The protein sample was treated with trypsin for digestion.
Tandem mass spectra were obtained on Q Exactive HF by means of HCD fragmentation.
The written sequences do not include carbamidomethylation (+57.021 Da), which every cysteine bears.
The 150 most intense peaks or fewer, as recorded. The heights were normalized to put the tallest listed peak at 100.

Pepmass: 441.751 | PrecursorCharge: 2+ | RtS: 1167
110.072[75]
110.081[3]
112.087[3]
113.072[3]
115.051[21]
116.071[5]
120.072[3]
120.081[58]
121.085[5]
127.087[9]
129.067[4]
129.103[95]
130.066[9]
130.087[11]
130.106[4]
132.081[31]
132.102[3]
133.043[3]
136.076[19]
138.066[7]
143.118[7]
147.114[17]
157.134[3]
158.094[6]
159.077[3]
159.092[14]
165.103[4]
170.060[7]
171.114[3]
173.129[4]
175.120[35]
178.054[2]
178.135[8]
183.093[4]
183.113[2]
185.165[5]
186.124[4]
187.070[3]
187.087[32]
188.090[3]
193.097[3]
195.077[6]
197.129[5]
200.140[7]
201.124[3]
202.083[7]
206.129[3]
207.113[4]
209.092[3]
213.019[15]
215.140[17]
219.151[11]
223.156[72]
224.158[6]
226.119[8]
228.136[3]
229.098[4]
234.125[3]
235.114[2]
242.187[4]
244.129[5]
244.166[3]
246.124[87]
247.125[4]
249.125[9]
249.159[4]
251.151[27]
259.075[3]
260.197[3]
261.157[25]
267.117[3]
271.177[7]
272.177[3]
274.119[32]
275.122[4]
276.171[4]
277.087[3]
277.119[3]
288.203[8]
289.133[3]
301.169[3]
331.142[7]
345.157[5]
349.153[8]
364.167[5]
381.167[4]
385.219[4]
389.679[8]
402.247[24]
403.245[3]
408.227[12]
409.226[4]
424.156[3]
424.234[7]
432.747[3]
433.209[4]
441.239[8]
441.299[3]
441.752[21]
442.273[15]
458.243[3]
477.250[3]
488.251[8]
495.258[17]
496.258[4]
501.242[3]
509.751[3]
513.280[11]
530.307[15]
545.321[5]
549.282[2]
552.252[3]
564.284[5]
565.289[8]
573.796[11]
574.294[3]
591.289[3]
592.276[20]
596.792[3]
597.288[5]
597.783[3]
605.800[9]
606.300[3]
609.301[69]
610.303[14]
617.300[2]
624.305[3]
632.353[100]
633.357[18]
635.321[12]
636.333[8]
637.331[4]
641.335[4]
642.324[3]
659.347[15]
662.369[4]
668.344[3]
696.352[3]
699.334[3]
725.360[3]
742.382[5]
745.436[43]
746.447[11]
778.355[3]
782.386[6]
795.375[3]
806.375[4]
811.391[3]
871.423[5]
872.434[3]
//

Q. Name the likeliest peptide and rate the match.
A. HISAWIR
Confidence in the match: very high

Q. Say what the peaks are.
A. 110.072 [imm H] | 112.087 [imm R-NH3] | 158.094 [y1-NH3] | 159.092 [imm W] | 175.120 [y1] | 223.156 [a2] | 224.158 [a2 isotope] | 251.151 [b2] | 271.177 [y2-NH3] | 272.177 [y2-NH3 isotope] | 288.203 [y2] | 345.157 [int(SAW)] | 432.747 [precursor-H2O++] | 441.752 [precursor++] | 458.243 [int(ISAW)] | 545.321 [y4] | 632.353 [y5] | 633.357 [y5 isotope] | 745.436 [y6] | 746.447 [y6 isotope]